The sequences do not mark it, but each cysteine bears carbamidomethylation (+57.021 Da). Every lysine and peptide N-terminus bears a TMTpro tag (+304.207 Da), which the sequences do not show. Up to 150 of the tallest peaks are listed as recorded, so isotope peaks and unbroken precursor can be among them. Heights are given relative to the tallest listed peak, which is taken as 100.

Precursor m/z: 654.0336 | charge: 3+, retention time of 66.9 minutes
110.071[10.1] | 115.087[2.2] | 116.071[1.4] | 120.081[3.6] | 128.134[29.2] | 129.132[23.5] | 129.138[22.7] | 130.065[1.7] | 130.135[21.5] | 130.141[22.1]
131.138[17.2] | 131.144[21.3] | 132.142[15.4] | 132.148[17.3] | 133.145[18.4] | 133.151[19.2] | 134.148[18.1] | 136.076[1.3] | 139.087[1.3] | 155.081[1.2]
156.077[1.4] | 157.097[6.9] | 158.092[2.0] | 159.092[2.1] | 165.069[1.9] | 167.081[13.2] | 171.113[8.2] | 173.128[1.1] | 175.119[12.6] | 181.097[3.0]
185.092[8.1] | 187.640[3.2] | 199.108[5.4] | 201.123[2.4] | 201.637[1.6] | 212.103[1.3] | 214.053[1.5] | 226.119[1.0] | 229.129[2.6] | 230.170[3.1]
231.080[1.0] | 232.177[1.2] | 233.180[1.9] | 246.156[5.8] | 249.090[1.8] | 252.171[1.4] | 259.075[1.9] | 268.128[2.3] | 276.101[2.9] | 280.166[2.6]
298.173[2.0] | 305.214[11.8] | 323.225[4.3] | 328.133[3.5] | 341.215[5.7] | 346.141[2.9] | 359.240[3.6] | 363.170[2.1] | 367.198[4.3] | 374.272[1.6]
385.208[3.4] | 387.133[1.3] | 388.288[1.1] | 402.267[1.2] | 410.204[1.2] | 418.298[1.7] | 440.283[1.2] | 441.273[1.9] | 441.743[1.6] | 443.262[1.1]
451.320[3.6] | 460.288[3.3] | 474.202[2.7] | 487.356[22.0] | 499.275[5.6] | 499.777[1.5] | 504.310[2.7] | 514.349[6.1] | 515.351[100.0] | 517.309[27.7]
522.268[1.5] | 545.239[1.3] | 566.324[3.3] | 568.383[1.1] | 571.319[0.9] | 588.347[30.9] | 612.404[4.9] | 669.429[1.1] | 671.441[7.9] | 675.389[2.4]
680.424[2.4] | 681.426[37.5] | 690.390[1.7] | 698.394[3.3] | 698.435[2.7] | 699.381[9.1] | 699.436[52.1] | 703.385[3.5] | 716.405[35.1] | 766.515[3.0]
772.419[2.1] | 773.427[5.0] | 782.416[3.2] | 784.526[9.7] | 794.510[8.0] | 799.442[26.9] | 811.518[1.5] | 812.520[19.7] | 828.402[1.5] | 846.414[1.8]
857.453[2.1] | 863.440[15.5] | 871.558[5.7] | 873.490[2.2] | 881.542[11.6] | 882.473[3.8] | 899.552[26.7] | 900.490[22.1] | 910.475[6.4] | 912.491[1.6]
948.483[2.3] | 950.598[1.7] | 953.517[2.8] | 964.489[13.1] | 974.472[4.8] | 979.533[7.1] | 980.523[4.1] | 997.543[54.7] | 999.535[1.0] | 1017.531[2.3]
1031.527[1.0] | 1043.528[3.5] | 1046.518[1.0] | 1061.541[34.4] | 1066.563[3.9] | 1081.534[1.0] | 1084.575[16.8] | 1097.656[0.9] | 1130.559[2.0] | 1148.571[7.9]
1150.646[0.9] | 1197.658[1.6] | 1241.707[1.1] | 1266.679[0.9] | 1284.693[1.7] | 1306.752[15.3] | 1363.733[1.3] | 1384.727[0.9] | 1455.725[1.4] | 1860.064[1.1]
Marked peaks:
175.119	y1 +R
246.156	y2 +A
359.240	y3 +I
460.288	y4 +T
517.309	y5 +G
588.347	y6 +A
716.405	y7 +Q
863.440	y8 +M[Oxidation]
964.489	y9 +T
1061.541	y10 +P
1148.571	y11 +S
402.267	b1 +P
515.351	b2 +L
612.404	b3 +P
699.436	b4 +S
812.520	b5 +L
899.552	b6 +S
1097.656	b8 +PT
158.092	y1-NH3
229.129	y2-NH3
443.262	y4-NH3
571.319	y6-NH3
698.394	y7-H2O
699.381	y7-NH3
799.442	y8-CH4SO
846.414	y8-NH3
900.490	y9-CH4SO
997.543	y10-CH4SO
1043.528	y10-H2O
522.268	y10-H2O++
1084.575	y11-CH4SO
1130.559	y11-H2O
1197.658	y12-CH4SO
1284.693	y13-CH4SO
681.426	b4-H2O
794.510	b5-H2O
881.542	b6-H2O
374.272	a1
487.356	a2
671.441	a4
784.526	a5
871.558	a6
157.097	internal PS-CO
167.081	internal PS-H2O
171.113	internal PT-CO
173.128	internal SL-CO
181.097	internal PT-H2O
185.092	internal PS
199.108	internal PT
201.123	internal SL
231.080	internal TM[Oxidation]-H2O
249.090	internal TM[Oxidation]
276.101	internal M[Oxidation]Q
328.133	internal PTM[Oxidation]-H2O
346.141	internal PTM[Oxidation]
385.208	internal PSLS
474.202	internal PTM[Oxidation]Q
545.239	internal PTM[Oxidation]QA
305.214	whole tag
128.134	tag reporter
129.132	tag reporter
129.138	tag reporter
130.135	tag reporter
130.141	tag reporter
131.138	tag reporter
131.144	tag reporter
132.142	tag reporter
132.148	tag reporter
133.145	tag reporter
133.151	tag reporter
134.148	tag reporter
Candidate: PLPSLSPTM[Oxidation]QAGTIAR (prob. 0.99)
PTMs: oxidation on M9
Elemental formula: C79[13C]7H147N21[15N]2O26S
Calculated monoisotopic mass: 1959.0784 Da
Intensity explained: 83%
Bonds covered: 15 of 15
Protein match: Dihydrolipoyllysine-residue acetyltransferase component of pyruvate dehydrogenase complex, mitochondrial (Dlat, P08461)
Position in protein: 86-101
Species: Rattus norvegicus
Order taken from the database: none

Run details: The sample comes from Rattus norvegicus. Recorded for this sample: material: hippocampus; time: aged (70 weeks old at start); tmt mix: ethanol gavage and water gavage rats; fraction: 12. The protease used was trypsin. The spectra were recorded on Q Exactive HF.